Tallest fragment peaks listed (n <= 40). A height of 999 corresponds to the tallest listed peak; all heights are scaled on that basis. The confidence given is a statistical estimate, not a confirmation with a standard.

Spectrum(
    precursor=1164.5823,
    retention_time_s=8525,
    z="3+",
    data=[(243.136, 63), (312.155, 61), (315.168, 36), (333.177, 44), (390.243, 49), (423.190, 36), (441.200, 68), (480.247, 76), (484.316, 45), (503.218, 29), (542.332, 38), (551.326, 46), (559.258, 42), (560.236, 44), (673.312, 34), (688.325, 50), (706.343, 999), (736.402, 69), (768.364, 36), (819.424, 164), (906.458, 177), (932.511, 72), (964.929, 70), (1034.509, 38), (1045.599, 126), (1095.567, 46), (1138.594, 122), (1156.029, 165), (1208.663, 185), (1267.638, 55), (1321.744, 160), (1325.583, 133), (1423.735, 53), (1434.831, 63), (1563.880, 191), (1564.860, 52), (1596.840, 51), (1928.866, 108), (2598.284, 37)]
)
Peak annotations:
333.177  y3+
480.247  y4+
706.343  y6+
819.424  y7+
906.458  y8+
1034.509  y9+
1325.583  y11+
1928.866  y16+
964.929  y16++
484.316  b4+
932.511  b8+
1045.599  b9+
1208.663  b10+
1321.744  b11+
1434.831  b12+
1563.880  b13+
315.168  y3-H2O+
688.325  y6-H2O+
243.136  internal IE
312.155  internal PVD
390.243  internal LYL
441.200  internal EPVD
503.218  internal PEFE
560.236  internal PEFEG
Proposed sequence: LLKEGYEVLYLIEPVDEYC[+57.0215]MQSLPEFEGK - 0.99
Elemental formula: C160H243N33O50S2
Error: +9.2 ppm
Bonds covered: 14 of 28
Species: Nematostella vectensis
Observed mass: 3490.725 Da
Order taken from the database: L1-E4, G5-V8, P14-Y18, C19-M20, P24-E25, E27-K29

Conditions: The origin of the sample is Nematostella vectensis. The sample: material: whole polyps (3 females pooled); strain: North Carolina population; treatment: control (20 °C, normal conditions). Protease for the digest: trypsin. The measurements used Q Exactive as the mass spectrometer and HCD for fragmentation.